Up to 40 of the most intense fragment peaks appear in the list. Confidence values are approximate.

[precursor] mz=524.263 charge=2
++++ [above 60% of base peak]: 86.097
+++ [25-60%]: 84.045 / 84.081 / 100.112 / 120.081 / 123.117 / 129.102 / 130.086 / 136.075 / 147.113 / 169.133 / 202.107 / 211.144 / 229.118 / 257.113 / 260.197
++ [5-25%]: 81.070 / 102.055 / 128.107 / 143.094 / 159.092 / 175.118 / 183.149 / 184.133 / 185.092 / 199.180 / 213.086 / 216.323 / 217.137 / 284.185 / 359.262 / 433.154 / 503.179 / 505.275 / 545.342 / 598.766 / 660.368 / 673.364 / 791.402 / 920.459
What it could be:
1) [Delta:H(2)C(2)]-TEMDWVLK, fairly high, 90%
Calculated monoisotopic mass: 1046.5107 Da
Intensity explained: 49%
Backbone bonds with an ion: 7 of 7
Taxon: Mus musculus
Order taken from the database: none
Matched peaks: 84.045 = E-H2O immonium, 84.081 = K-NH3 immonium, 86.097 = L/I immonium, 102.055 = E immonium, 129.102 = y1-H2O, 130.086 = y1-NH3, 147.113 = y1, 159.092 = W immonium, 229.118 = a2, 257.113 = b2, 260.197 = y2, 359.262 = y3, 433.154 = internal-MDW, 503.179 = b4, 545.342 = y4, 660.368 = y5, 791.402 = y6, 920.459 = y7

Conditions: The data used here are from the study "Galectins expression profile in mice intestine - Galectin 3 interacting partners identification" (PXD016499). In terms of species, the sample is from Mus musculus. Conditions of this sample: strain: C57BL/6; material: jejunum enterocytes. The digest was prepared with trypsin. Dissociation method: HCD.